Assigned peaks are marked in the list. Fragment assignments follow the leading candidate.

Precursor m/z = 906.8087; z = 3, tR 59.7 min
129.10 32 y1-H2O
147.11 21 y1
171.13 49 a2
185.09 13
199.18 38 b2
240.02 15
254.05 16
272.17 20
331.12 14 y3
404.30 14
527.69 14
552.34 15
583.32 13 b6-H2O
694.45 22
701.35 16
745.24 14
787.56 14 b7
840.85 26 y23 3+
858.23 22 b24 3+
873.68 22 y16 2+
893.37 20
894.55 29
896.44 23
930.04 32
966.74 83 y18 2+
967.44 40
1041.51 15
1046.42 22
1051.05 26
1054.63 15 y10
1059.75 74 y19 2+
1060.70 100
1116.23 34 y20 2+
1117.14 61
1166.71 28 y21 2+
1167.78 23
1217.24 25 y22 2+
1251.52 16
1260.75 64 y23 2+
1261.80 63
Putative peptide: VVSTTLWGEDADKFDGSRQPVVAIK [probable, 90%]
Chemical formula: C121H192N32O39
Calculated mass: 2717.4024 Da
Explained intensity: 48%
Cleavages seen: 10 of 24
Order not shown by the fragments: G8-E9, D10-D15, G16-V22, A23-I24

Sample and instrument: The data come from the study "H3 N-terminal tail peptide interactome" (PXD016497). The sample was obtained from Xenopus laevis. Proteolytic enzyme: trypsin. MS instrument: Orbitrap Fusion | fragmentation: HCD. Low-resolution MS/MS; allow 0.5 m/z on fragment masses.